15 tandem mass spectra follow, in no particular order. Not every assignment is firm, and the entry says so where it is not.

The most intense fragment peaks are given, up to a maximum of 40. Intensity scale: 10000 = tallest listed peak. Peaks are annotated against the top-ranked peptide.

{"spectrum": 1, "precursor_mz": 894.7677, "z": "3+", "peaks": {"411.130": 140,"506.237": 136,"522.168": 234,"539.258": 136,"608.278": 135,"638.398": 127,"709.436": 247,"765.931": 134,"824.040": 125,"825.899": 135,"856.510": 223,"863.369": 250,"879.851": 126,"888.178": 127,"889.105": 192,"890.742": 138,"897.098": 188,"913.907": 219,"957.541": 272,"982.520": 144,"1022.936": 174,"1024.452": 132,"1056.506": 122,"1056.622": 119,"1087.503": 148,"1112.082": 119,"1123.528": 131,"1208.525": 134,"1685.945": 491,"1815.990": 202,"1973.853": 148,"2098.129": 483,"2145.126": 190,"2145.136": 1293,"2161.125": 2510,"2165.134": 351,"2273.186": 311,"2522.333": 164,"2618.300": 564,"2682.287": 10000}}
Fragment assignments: 638.398 [y6]; 709.436 [y7]; 856.510 [y8]; 957.541 [y9]; 1056.622 [y10]; 765.931 [y14^2+]; 1815.990 [y17]; 2161.125 [y20]; 411.130 [b3]; 522.168 [b4]; 863.369 [b15^2+]; 913.907 [b16^2+]; 1973.853 [b17]; 1022.936 [b18^2+]; 2682.287 [prec]
Match: C(cam)SYQ(-nh3)PTM(ox)EGVHTVHVTFAGVPIPR [30%] / C(cam)SYQ(-nh3)P(ox)TMEGVHTVHVTFAGVPIPR [10%]

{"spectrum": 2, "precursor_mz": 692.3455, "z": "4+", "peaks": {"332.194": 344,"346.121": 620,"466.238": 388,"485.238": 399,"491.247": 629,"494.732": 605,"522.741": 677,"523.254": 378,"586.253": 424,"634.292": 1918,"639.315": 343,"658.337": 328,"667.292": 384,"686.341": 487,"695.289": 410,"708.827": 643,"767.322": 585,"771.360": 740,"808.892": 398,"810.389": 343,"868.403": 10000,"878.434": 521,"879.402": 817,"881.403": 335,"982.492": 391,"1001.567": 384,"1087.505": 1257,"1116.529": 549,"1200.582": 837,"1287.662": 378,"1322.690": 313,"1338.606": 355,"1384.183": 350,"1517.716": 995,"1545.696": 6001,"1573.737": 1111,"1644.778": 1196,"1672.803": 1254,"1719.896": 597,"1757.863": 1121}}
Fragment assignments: 634.292 [y5]; 771.360 [y6]; 868.403 [y7]; 491.247 [y8^2+]; 1322.690 [y11]; 658.337 [y17^3+]; 586.253 [b5]; 522.741 [b9^2+]; 1573.737 [b14]; 1672.803 [b15]; 346.121 [TDE internal]
Match: M(ox)E(-h2o)IVDHALHALTDEVIIPHSGWER [15%] / M(ox)EIVD(-h2o)HALHALTDEVIIPHSGWER [15%]

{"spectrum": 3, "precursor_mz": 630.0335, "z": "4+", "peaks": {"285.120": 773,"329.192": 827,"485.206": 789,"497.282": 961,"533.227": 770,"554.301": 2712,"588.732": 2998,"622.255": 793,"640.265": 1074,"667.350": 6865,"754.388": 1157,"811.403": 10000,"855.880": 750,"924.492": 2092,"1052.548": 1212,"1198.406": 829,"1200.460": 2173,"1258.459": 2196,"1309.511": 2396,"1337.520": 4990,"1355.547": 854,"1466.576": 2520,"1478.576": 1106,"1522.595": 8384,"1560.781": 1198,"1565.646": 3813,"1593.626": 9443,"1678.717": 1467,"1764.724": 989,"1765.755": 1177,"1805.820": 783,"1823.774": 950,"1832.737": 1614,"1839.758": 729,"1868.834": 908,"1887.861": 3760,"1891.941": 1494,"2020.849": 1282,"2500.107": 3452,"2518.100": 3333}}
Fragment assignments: none
Match: none found

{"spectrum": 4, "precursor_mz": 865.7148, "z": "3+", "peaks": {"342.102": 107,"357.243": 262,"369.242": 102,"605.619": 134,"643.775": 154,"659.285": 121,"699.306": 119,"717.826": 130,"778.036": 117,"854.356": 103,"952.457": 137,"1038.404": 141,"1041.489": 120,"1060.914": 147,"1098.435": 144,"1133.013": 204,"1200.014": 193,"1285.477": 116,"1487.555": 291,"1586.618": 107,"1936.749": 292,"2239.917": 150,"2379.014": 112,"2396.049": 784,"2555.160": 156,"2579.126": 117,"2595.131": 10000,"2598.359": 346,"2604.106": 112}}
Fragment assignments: 1133.013 [y20^2+]; 2396.049 [y21]; 659.285 [b6]; 1285.477 [b11]; 1487.555 [b13]; 1586.618 [b14]; 2379.014 [y21-NH3]; 2595.131 [prec]
Match: AQMQEAMTQEVSDVFSDTTTPIK with a calcium ion in place of two protons (+37.947 Da); the site is not settled [40%]

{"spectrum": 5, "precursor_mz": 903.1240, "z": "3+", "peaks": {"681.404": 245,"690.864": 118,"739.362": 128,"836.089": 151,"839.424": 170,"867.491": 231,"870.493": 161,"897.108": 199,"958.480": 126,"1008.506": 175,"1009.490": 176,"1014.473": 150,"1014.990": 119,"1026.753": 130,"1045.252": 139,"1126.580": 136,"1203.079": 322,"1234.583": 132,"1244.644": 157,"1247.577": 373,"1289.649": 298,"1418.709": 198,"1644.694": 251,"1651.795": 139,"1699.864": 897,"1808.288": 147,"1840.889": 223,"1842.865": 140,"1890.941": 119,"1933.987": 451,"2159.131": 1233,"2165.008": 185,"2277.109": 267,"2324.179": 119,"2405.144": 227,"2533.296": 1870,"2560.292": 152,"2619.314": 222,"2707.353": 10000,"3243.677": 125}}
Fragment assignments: 681.404 [y6]; 867.491 [y7]; 1126.580 [y9]; 1289.649 [y10]; 1699.864 [y14]; 1933.987 [y16]; 2159.131 [y18]; 2533.296 [y21]; 1008.506 [b9]; 1234.583 [b11]; 1418.709 [b13]; 1840.889 [b16]; 2277.109 [b19]; 2405.144 [b20]; 1203.079 [b20^2+]; 958.480 [y16-H2O^2+]; 897.108 [prec-H2O^3+]; 2707.353 [prec]
Match: SSPNYPKPHPELAYC(cam)VWHIQVGK [99%]

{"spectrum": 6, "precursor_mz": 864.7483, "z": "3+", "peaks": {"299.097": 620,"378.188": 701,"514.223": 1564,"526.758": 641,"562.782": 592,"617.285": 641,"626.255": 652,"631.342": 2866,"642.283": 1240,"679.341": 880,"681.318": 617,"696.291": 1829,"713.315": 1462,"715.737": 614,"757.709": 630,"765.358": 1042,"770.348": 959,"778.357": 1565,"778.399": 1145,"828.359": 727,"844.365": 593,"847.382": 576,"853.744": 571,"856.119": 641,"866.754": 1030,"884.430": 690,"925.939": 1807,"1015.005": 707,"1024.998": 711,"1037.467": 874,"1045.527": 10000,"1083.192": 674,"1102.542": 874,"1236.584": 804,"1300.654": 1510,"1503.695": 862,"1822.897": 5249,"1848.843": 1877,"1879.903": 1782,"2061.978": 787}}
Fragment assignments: 1045.527 [y11]; 1102.542 [y12]; 1300.654 [y14]; 679.341 [y15^2+]; 778.399 [y17^2+]; 1822.897 [y20]; 1879.903 [y21]; 514.223 [b6]; 642.283 [b8]; 713.315 [b9]; 770.348 [b10]; 1037.467 [b13]; 2061.978 [y24-NH3]; 696.291 [b9-NH3]
Match: GNDGAVGAAGPP(ox)GPTGPTGP(ox)P(ox)GFP(ox)GAVGAK [35%]

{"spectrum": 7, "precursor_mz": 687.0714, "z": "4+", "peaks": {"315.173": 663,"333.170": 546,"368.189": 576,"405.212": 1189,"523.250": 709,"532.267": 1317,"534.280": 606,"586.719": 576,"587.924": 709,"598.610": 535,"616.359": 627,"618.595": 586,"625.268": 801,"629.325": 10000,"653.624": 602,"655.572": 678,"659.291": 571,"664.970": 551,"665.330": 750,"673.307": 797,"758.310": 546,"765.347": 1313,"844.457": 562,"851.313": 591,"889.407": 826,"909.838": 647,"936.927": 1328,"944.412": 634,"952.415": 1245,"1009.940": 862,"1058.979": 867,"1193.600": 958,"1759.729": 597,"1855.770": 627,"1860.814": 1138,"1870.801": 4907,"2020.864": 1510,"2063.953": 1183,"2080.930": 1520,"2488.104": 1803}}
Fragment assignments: 532.267 [y4]; 629.325 [y5]; 1870.801 [y15]; 2080.930 [y17]; 2488.104 [y20]; 665.330 [b5]; 333.170 [b5^2+]; 758.310 [b12^2+]; 952.415 [b15^2+]; 1058.979 [b17^2+]; 2063.953 [y17-NH3]
Match: EKPYFPIPEDC(cam)TFIQNVPLEDR with a potassium ion in place of a proton (+37.956 Da) (unlocalised) [40%]

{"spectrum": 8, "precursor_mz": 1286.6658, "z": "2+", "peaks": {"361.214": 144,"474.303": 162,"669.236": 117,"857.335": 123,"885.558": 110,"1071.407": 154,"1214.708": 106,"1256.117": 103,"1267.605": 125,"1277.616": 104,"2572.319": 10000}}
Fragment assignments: 2572.319 [prec]
Match: C(pyrocam)IVVEEGKEILVGDVGATITDPFK [30%]

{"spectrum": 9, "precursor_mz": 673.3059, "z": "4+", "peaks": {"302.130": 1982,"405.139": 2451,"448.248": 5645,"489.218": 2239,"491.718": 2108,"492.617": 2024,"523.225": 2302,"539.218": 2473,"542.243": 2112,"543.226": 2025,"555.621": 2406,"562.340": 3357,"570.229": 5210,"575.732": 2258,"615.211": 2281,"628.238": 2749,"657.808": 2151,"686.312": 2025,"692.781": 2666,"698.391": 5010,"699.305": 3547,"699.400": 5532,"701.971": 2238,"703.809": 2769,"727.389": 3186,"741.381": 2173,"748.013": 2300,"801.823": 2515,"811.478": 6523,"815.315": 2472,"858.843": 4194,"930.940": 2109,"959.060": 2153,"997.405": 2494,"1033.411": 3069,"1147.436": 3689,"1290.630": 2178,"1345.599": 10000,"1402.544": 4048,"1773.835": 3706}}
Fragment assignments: 448.248 [y4]; 698.391 [y6]; 811.478 [y7]; 1290.630 [y11]; 1773.835 [y15]; 930.940 [y16^2+]; 570.229 [b5]; 801.823 [b14^2+]; 858.843 [b15^2+]; 542.243 [a5]; 1345.599 [prec^2+]
Match: TMEAHPYSTMHNSN(deam)NYLHLSVSR [45%] / TMEAHPYSTMHN(deam)SNNYLHLSVSR [25%] / TMEAHPYSTMHNSNN(deam)YLHLSVSR [10%]

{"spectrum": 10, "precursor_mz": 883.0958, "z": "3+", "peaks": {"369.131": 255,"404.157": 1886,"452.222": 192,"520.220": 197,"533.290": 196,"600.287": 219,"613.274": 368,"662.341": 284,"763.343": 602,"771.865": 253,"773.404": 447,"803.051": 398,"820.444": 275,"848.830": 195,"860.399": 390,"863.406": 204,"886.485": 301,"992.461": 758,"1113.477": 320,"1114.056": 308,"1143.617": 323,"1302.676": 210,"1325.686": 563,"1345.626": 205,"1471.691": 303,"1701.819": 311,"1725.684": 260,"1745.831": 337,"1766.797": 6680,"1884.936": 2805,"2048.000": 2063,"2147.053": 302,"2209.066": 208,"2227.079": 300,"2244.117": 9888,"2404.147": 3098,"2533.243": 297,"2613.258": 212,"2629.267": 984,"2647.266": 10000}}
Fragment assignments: 662.341 [y6]; 992.461 [y9]; 1884.936 [y17]; 2048.000 [y18]; 2147.053 [y19]; 2244.117 [y20]; 2404.147 [y21]; 404.157 [b3]; 600.287 [b5]; 763.343 [b6]; 860.399 [b7]; 613.274 [b10^2+]; 1471.691 [b12]; 771.865 [b13^2+]; 2227.079 [y20-NH3]; 1114.056 [y20-NH3^2+]; 2647.266 [prec]; 520.220 [C(cam)PVY internal]
Match: DKC(cam)PVYPTELVFALDQSSGITER with a sodium ion in place of a proton (+21.982 Da); the site is not settled [90%]

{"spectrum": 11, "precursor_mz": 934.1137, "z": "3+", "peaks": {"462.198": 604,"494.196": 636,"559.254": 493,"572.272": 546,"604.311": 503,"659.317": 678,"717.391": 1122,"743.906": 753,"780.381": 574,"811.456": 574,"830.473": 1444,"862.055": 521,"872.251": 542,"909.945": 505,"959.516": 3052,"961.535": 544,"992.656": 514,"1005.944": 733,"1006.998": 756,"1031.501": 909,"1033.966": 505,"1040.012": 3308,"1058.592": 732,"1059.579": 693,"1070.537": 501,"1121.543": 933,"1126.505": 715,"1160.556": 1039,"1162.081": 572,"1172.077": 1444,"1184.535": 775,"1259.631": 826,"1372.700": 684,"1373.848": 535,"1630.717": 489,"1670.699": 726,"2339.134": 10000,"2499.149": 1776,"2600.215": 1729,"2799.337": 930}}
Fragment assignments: 604.311 [y5]; 717.391 [y6]; 830.473 [y7]; 959.516 [y8]; 1058.592 [y9]; 1040.012 [y18^2+]; 1121.543 [y19^2+]; 2339.134 [y20]; 2499.149 [y21]; 2600.215 [y22]; 462.198 [b4]; 559.254 [b5]; 1031.501 [y18-NH3^2+]
Match: SITC(cam)PYPDAVC(cam)ISQQVELIVDSQR + a sodium ion in place of a proton (+21.982 Da) (site open) [40%]

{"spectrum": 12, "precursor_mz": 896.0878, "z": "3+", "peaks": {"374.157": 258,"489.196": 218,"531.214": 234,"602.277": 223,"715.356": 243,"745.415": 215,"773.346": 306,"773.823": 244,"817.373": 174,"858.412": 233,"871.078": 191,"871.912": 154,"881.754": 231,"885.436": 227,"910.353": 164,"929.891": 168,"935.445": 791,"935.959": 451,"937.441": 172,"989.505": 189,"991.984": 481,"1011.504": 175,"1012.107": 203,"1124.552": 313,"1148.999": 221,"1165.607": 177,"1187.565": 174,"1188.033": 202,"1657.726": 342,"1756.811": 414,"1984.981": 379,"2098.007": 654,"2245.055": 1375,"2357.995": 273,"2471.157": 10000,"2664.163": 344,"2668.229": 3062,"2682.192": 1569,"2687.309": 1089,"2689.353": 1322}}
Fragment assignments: 1657.726 [y17]; 1756.811 [y18]; 935.445 [y19^2+]; 991.984 [y20^2+]; 2098.007 [y21]; 2245.055 [y22]; 1187.565 [y23^2+]; 2471.157 [y24]; 817.373 [b7]; 1011.504 [b9-H2O]; 489.196 [PEFD internal]; 602.277 [PEFDI internal]
Match: NTPEFDILVIGGGATGC(cam)GC(cam)ALDAVTR + a sodium ion in place of a proton (+21.982 Da) (site open) [40%]

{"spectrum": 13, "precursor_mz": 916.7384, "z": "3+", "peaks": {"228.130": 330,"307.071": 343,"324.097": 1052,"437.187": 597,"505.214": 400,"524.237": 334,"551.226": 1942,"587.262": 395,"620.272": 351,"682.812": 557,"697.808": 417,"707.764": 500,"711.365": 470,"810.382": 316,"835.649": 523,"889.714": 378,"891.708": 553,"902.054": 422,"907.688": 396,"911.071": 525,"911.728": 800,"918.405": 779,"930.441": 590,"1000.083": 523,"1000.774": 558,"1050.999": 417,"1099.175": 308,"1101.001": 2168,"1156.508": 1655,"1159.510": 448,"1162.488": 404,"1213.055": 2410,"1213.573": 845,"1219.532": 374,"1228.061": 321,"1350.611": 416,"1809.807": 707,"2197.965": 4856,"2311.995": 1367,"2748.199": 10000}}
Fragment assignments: 918.405 [y7]; 1156.508 [y9]; 2197.965 [y18]; 2311.995 [y19]; 1213.055 [y20^2+]; 324.097 [b2]; 437.187 [b3]; 551.226 [b4]; 1101.001 [b18-H2O^2+]; 911.071 [prec-NH3^3+]; 2748.199 [prec]
Match: YC(cam)LNPEYPELSEPTHNHHPHNY [60%]

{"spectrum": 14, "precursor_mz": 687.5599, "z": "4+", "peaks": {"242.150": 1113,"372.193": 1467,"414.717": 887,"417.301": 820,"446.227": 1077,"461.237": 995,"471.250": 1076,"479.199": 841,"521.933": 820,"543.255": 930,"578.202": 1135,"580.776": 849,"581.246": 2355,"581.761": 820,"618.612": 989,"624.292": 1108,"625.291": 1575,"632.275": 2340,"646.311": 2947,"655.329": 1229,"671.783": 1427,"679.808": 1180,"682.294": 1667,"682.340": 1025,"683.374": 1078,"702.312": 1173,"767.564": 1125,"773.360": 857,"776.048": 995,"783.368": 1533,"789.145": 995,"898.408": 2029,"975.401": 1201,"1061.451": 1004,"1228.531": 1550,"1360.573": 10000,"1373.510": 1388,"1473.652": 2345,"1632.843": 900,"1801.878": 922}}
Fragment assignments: 446.227 [y4]; 646.311 [y6]; 783.368 [y7]; 898.408 [y8]; 1061.451 [y9]; 632.275 [y11^2+]; 1360.573 [y12]; 1473.652 [y13]; 975.401 [b8]; 581.246 [b9^2+]; 671.783 [y12-H2O^2+]; 479.199 [b8-H2O^2+]; 578.202 [PSDYD internal]
Match: M(ox)DKEET(-h2o)KDWILPSDYDHAEAEAR [10%] / M(ox)DKE(-h2o)ETKDWILPSDYDHAEAEAR [5%] / M(ox)DKEE(-h2o)TKDWILPSDYDHAEAEAR [5%] / M(ox)D(-h2o)KEETKDWILPSDYDHAEAEAR [5%]

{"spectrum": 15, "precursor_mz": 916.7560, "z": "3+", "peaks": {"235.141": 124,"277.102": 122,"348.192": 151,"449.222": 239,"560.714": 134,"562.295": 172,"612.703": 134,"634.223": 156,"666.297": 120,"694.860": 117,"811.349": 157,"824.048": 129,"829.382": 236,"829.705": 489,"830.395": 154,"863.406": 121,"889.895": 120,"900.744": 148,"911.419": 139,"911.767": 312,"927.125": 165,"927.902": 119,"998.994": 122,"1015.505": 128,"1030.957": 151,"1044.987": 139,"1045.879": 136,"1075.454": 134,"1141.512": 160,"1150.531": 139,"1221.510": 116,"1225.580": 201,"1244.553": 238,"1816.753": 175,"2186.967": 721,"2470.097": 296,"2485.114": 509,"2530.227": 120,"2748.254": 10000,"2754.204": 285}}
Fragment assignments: 348.192 [y3]; 2186.967 [y18]; 1150.531 [y19^2+]; 829.382 [y20^3+]; 449.222 [b3]; 1141.512 [y19-H2O^2+]; 1816.753 [b14-NH3]; 2470.097 [b20-H2O]; 235.141 [a2]; 2748.254 [prec]
Match: YVWLVYEQEQPLSC(cam)DEPILSNK and a calcium ion in place of two protons (+37.947 Da), position not fixed by the fragments [40%]

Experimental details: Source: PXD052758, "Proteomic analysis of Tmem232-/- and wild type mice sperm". Derived from Mus musculus. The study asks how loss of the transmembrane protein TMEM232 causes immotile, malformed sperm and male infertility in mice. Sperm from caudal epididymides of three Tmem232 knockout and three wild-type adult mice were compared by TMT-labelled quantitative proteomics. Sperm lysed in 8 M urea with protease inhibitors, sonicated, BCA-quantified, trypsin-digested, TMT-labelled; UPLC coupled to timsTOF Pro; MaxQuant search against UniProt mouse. The sample was digested using trypsin. Measurements were performed with timsTOF Pro as the instrument. Fragment peaks have been charge-reduced to 1+ wherever their charge could be determined.